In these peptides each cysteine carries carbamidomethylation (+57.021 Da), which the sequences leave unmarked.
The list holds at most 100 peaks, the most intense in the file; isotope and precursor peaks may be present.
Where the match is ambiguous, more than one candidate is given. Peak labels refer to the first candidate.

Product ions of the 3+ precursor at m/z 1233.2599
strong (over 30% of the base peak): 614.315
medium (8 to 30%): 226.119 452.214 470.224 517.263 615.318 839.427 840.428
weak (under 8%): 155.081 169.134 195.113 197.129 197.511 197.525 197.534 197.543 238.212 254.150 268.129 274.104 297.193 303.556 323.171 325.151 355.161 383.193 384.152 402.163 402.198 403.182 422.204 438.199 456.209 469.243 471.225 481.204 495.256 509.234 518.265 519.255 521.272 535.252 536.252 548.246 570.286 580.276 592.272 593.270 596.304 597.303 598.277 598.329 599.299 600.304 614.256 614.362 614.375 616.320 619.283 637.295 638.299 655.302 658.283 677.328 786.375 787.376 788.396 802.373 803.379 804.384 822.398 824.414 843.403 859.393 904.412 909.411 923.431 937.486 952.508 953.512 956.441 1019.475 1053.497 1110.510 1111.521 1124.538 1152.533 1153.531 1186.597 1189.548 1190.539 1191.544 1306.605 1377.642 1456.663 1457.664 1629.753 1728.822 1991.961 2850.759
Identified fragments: 155.081: internal GP, 169.134: internal PV-CO, 195.113: internal PP, 197.129: internal PV, 226.119: internal PQ, 254.150: internal GPV, 268.129: internal GPP[Oxidation], 274.104: b3, 323.171: internal PQP, 325.151: internal GPP[Oxidation]G, 384.152: b5-H2O, 402.163: b5, 438.199: internal P[Oxidation]GPP[Oxidation]G, 481.204: b6-H2O, 495.256: internal FSFL, 517.263: y4, 518.265: y4 isotope, 519.255: internal P[Oxidation]PGPPG, 521.272: internal PVGPP[Oxidation]G, 535.252: internal PP[Oxidation]GPP[Oxidation]G, 536.252: internal PP[Oxidation]GPP[Oxidation]G isotope, 570.286: a7, 580.276: b7-H2O, 596.304: y5-H2O, 597.303: y5-H2O isotope, 598.277: b7, 614.315: y5, 615.318: y5 isotope, 616.320: y5 2nd isotope, 637.295: b8-H2O, 638.299: b8-H2O isotope, 655.302: b8, 822.398: y7-NH3, 839.427: y7, 840.428: y7 isotope, 904.412: b11-H2O, 952.508: y8, 1019.475: b12, 1186.597: y10, 1189.548: b14, 1456.663: b17, 1457.664: b17 isotope
Ranking:
- TGDAGPVGPP[Oxidation]GPP[Oxidation]GP[Oxidation]PGPPGPPSGGFDFSFLPQPP[Oxidation]QEK - outside chance
- TGDAGPVGP[Oxidation]PGPP[Oxidation]GPP[Oxidation]GPPGPPSGGFDFSFLPQPP[Oxidation]QEK - outside chance
Observed mass: 3696.758 Da

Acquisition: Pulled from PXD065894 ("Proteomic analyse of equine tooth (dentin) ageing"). In terms of species, the sample is from Equus caballus. Recorded for this sample: material: dentin. Peptides were produced with trypsin as the protease. Data acquired on Q Exactive HF.